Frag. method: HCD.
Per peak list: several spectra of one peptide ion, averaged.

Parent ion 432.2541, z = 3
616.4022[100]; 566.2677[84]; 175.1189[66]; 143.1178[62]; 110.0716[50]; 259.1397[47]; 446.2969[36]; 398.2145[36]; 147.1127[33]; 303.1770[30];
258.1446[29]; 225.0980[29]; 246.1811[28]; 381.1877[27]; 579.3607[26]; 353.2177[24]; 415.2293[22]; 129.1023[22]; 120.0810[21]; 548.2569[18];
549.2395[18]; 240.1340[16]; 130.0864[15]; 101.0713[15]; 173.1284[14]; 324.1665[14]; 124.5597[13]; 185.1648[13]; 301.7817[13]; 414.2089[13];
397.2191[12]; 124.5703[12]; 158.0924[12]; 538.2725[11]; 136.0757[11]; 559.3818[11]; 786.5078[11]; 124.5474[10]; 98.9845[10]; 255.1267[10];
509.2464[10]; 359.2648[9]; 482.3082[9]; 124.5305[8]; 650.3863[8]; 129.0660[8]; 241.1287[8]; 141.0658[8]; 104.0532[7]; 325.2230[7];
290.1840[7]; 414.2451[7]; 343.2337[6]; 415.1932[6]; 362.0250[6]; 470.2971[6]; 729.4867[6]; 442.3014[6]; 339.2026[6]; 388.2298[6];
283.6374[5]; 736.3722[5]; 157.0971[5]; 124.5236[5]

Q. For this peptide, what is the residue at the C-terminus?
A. The residue is lysine (K).

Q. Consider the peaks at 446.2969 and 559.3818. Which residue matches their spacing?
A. The match is leucine or isoleucine (L/I): gap 113.0849, residue mass 113.0841.

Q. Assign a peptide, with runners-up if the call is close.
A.
#1 HSVGQGLGLSLVK - 0.99

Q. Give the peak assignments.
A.
m/z 147.1127: y1
m/z 246.1811: y2
m/z 359.2648: y3
m/z 446.2969: y4
m/z 559.3818: y5
m/z 616.4022: y6
m/z 729.4867: y7
m/z 786.5078: y8
m/z 225.0980: b2
m/z 324.1665: b3
m/z 381.1877: b4
m/z 509.2464: b5
m/z 255.1267: b5 2+
m/z 566.2677: b6
m/z 283.6374: b6 2+
m/z 736.3722: b8
m/z 129.1023: y1-H2O
m/z 130.0864: y1-NH3
m/z 548.2569: b6-H2O
m/z 549.2395: b6-NH3
m/z 538.2725: a6
m/z 157.0971: int. VG
m/z 240.1340: int. GLS-H2O
m/z 258.1446: int. GLS
m/z 101.0713: imm(Q)
m/z 110.0716: imm(H)

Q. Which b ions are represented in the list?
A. b2, b3, b4, b5, b6 and b8.

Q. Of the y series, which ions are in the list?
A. y1, y2, y3, y4, y5, y6, y7 and y8.